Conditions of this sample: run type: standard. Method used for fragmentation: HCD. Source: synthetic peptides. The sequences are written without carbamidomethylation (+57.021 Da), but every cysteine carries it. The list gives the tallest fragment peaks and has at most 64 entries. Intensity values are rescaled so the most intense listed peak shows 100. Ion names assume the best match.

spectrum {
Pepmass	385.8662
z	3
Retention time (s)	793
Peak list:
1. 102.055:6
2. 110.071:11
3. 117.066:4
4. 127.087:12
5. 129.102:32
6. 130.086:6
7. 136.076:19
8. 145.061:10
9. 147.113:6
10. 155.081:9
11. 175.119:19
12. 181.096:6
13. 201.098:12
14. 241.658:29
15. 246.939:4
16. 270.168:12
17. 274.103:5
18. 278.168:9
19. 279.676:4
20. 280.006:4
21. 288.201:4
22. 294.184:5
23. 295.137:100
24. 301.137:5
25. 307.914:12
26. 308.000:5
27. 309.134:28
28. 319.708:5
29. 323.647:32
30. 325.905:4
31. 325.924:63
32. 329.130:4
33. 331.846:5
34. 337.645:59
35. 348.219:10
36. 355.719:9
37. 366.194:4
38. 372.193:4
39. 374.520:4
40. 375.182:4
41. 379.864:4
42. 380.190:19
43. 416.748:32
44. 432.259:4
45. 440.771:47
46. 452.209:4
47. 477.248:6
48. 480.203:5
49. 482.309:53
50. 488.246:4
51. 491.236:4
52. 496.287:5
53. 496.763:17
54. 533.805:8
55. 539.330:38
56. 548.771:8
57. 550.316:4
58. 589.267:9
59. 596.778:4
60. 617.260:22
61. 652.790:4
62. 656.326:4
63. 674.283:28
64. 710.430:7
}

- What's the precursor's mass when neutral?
  With 1.00728 as the proton mass, (m/z − 1.00728) × 3 = 1154.577 Da.

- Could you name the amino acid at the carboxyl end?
  Arginine [R].

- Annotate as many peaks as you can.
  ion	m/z
y1 +R	175.119
y2 +I	288.201
y4 +PP	482.309
y4(2+)	241.658
y5 +G	539.330
y5(2+)	270.168
y8(2+) +RCH	496.763
b3 +YRC	480.203
b4 +H	617.260
b4(2+)	309.134
b5 +G	674.283
b5(2+)	337.645
b8(2+) +PPI	491.236
y8-17(2+)	488.246
b5-17(2+)	329.130
a3	452.209
a4	589.267
p-18(3+)	379.864
p-17(3+)	380.190
internal-GP-28	127.087
internal-GP	155.081
imm. H	110.071
imm. Y	136.076

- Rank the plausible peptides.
  YRCHGPPIR (99%)

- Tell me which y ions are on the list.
  y1, y2, y4, y5 and y8.